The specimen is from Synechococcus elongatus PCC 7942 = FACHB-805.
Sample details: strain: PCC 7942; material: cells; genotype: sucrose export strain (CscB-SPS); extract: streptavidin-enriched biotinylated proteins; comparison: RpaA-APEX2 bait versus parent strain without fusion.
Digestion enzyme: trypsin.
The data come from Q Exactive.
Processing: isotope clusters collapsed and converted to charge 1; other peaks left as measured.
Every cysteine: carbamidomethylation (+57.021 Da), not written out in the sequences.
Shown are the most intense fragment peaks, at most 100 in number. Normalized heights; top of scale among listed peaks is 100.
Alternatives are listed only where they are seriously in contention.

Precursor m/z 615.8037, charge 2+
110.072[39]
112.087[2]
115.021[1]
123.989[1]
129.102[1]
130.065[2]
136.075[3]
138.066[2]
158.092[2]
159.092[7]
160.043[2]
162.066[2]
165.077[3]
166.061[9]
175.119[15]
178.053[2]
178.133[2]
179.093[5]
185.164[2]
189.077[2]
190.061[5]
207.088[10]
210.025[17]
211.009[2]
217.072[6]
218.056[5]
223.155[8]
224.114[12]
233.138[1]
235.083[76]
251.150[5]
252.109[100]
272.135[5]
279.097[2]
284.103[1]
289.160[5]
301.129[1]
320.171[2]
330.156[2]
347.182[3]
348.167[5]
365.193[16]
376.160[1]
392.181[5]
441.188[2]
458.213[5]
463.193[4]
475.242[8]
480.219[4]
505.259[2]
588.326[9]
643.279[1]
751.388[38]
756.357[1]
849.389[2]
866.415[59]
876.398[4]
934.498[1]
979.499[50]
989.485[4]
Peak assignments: 866.415 [y6], 110.072 [imm H], 751.388 [y5], 365.193 [b3], 175.119 [y1], 588.326 [y4], 475.242 [y3], 348.167 [b3-NH3], 392.181 [internal DYL], 458.213 [y3-NH3], 876.398 [b7-NH3], 463.193 [b4-NH3], 480.219 [b4], 136.075 [imm Y], 347.182 [b3-H2O], 158.092 [y1-NH3], 112.087 [imm R-NH3], 849.389 [y6-NH3], 320.171 [y2-H2O], 643.279 [b5]
Leading candidate: QVHDYLHYR 75%; alternatively something unlisted 25%
Observed mass: 1229.593 Da